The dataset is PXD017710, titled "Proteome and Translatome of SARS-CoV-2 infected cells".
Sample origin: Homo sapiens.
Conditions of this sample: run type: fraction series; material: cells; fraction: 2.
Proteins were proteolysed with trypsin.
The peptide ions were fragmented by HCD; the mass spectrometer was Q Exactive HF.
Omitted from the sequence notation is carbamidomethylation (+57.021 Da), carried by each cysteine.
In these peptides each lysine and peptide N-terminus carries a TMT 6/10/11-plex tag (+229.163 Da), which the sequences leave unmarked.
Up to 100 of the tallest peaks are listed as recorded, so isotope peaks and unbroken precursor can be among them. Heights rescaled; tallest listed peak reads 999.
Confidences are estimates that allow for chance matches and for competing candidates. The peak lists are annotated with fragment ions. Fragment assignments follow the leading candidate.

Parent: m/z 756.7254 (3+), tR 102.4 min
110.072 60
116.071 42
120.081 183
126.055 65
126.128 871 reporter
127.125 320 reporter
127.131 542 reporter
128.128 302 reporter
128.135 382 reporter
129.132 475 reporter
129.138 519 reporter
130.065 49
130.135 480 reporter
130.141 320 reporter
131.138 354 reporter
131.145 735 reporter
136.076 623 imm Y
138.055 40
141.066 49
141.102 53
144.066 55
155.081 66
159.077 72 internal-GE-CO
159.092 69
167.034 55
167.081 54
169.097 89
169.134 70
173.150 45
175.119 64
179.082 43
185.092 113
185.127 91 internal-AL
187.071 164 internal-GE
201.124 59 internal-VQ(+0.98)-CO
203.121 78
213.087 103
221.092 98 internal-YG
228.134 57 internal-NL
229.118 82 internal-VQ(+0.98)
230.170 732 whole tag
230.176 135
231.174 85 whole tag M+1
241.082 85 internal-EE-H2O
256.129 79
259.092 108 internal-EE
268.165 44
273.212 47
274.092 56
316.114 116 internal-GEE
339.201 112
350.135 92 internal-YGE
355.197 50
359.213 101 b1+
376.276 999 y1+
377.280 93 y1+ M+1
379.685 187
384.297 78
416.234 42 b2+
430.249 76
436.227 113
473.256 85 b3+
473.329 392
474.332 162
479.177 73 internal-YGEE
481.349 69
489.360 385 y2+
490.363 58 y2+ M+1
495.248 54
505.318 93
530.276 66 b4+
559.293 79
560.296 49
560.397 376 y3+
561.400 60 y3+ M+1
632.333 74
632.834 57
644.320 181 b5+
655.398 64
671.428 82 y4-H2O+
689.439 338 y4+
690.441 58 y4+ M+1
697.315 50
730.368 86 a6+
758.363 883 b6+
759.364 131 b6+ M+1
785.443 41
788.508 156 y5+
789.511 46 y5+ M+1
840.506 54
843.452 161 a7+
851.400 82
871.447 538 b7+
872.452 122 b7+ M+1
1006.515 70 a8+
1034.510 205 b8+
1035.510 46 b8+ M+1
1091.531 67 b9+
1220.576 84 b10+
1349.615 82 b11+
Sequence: EGGGNNLYGEEMVQ(+0.98)ALK
Reliability: 0.99
PTMs: deamidation on Q14; Formula: C92[13C]8H160N22[15N]2O33S; Calculated monoisotopic mass: 2267.1509 Da; Cleavages seen: 16 of 16; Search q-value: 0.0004; From protein: Glutathione synthetase (GSS, P48637); Species: Homo sapiens; Order not fixed by the main ion series: none